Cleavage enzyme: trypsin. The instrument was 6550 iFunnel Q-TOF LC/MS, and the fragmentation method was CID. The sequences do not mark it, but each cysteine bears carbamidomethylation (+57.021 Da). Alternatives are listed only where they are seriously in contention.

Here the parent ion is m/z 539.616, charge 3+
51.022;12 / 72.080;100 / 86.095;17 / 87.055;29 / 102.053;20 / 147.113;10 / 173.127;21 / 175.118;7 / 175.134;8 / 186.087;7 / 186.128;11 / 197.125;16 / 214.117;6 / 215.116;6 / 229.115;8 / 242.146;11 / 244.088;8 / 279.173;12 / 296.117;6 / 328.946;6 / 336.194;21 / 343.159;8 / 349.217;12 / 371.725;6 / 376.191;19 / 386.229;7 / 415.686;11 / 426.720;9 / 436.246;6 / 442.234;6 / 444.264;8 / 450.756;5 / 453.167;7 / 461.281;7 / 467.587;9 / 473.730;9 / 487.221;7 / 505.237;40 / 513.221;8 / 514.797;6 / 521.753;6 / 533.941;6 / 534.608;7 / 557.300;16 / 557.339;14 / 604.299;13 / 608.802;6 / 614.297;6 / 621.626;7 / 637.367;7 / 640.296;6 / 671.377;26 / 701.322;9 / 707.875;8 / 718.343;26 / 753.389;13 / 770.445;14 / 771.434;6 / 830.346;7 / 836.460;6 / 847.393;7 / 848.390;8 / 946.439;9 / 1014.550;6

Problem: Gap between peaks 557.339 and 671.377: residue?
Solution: The interval measures 114.038 and matches asparagine (N), residue mass 114.043.

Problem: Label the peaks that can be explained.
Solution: 175.118 is y1 +R | 376.191 is y3 +SN | 505.237 is y4 +E | 604.299 is y5 +V | 718.343 is y6 +N | 847.393 is y7 +E | 473.730 is y8++ +V | 444.264 is b4 | 557.339 is b5 +I | 279.173 is b5++ | 671.377 is b6 +N | 336.194 is b6++ | 770.445 is b7 +V | 487.221 is y4-H2O | 701.322 is y6-NH3 | 415.686 is y7-NH3++ | 521.753 is y9-H2O++ | 214.117 is b4-NH3++ | 533.941 is p-NH3+++ | 343.159 is internal-NVE | 72.080 is imm V | 86.095 is imm L/I | 87.055 is imm N | 102.053 is imm E

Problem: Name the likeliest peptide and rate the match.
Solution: RLSSINVENVESNR - 99%

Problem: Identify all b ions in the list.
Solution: b4, b5, b6 and b7.

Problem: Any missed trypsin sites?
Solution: Uncut after R1; total 1.

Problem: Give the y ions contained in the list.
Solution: y1, y3, y4, y5, y6, y7 and y8.

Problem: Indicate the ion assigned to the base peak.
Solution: Peak at m/z 72.080, assigned imm V: the immonium ion of valine.